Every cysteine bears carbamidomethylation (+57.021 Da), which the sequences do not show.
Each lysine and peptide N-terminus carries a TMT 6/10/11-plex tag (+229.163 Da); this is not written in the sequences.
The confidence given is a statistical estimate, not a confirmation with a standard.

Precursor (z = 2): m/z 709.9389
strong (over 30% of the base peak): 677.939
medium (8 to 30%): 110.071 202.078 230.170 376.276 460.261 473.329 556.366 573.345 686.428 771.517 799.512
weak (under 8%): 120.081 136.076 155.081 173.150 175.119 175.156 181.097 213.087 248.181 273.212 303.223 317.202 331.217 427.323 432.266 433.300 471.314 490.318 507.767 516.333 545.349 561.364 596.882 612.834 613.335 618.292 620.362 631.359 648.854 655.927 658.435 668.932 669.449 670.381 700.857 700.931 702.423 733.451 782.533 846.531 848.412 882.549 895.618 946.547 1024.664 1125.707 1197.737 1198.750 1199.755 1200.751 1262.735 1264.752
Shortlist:
  TEIIIM(ox)PK (confidence 0.99)
Formula: C59[13C]8H117N11[15N]2O17S | Theoretical neutral mass: 1417.8620 Da | Precursor mass error: +0.9 ppm | Share of listed intensity explained: 70% | Bonds covered: 7 of 7 | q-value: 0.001 | Neutral mass: 1417.863 Da
Ions assigned: 677.939: p-CH4SO²⁺, 230.170: tag ion, 473.329: y2, 686.428: b4, 573.345: b3, 460.261: b2, 799.512: b5, 556.366: y3-CH4SO, 376.276: y1, 771.517: a5, 669.449: y4-CH4SO, 882.549: b6-CH4SO, 782.533: y5-CH4SO, 331.217: b1, 658.435: a4, 545.349: a3, 895.618: y6-CH4SO, 1024.664: y7-CH4SO, 946.547: b6, 303.223: a1, 432.266: a2, 620.362: y3, 733.451: y4, 700.931: p-H2O²⁺, 846.531: y5

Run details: The sample was sourced from Chryseobacterium sp. P567. Sample conditions: strain: WX1; material: cells; time: 24 h; medium: doxycycline degradation medium. The protease used was trypsin. These are HCD spectra acquired on Orbitrap Exploris 480.